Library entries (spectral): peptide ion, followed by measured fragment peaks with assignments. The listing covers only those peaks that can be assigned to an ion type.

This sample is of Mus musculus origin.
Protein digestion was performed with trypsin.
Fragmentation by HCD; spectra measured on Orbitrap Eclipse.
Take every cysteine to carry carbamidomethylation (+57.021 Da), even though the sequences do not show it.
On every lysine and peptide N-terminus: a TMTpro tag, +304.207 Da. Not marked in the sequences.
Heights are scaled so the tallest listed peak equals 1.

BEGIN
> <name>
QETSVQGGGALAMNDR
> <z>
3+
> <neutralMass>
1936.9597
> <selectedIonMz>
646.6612
158.092 0.05 "y1-NH3+"
175.119 0.38 "y1+"
186.087 0.06 "internal-QG"
228.134 0.08 "internal-VQ"
243.109 0.09 "internal-QGG"
290.146 0.06 "y2+"
305.215 0.19 "intact tag"
387.162 0.08 "y3-NH3+"
404.189 0.08 "y3+"
433.273 0.42 "b1+"
518.202 0.06 "y4-NH3+"
535.229 0.25 "y4+"
536.254 0.12 "y11-H2O++"
562.315 0.32 "b2+"
589.239 0.05 "y5-NH3+"
606.266 0.57 "y5+"
663.363 0.29 "b3+"
719.350 0.35 "y6+"
722.400 0.09 "a4+"
732.384 0.75 "b4-H2O+"
750.395 0.78 "b4+"
790.387 0.11 "y7+"
821.468 0.11 "a5+"
831.452 0.15 "b5-H2O+"
847.408 0.21 "y8+"
849.463 0.34 "b5+"
904.430 0.30 "y9+"
961.450 1.00 "y10+"
977.521 0.07 "b6+"
1071.497 0.05 "y11-H2O+"
1072.483 0.24 "y11-NH3+"
1089.508 0.32 "y11+"
END
Reliability: 0.99

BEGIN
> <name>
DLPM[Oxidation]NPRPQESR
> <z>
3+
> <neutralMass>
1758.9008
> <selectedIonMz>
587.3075
112.087 0.03 "immonium R-NH3"
158.092 0.03 "y1-NH3+"
175.119 0.12 "y1+"
245.125 0.03 "y2-NH3+"
262.151 0.44 "y2+"
392.246 0.04 "a1+"
420.241 0.22 "b1+"
426.720 0.03 "y7-NH3++"
435.233 0.08 "y7++"
483.741 0.03 "y8-NH3++"
492.255 0.05 "y8++"
505.331 0.03 "a2+"
533.326 0.28 "b2+"
565.975 1.00 "prec-CH4SO+++"
582.300 0.14 "y10-CH4SO++"
599.279 0.03 "y5-NH3+"
614.293 0.03 "y10++"
616.305 0.24 "y5+"
638.841 0.70 "y11-CH4SO++"
670.841 0.12 "y11++"
713.415 0.04 "b4-CH4SO+"
749.886 0.04 "b10++"
827.455 0.04 "b5-CH4SO+"
852.432 0.17 "y7-NH3+"
966.474 0.05 "y8-NH3+"
1163.590 0.02 "y10-CH4SO+"
END
Reliability: 0.99

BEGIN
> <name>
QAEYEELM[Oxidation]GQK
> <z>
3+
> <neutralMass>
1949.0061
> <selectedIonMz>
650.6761
136.076 0.46 "immonium Y"
305.214 0.28 "intact tag"
433.273 0.28 "b1+"
451.320 1.00 "y1+"
504.310 0.24 "b2+"
562.352 0.07 "y2-NH3+"
579.379 0.19 "y2+"
633.352 0.91 "b3+"
636.400 0.73 "y3+"
719.437 0.16 "y4-CH4SO+"
768.421 0.07 "a4+"
783.434 0.09 "y4+"
796.415 0.37 "b4+"
925.457 0.30 "b5+"
926.461 0.30 "b5+ 13C"
1054.501 0.45 "b6+"
1055.503 0.54 "b6+ 13C"
END
Reliability: 0.99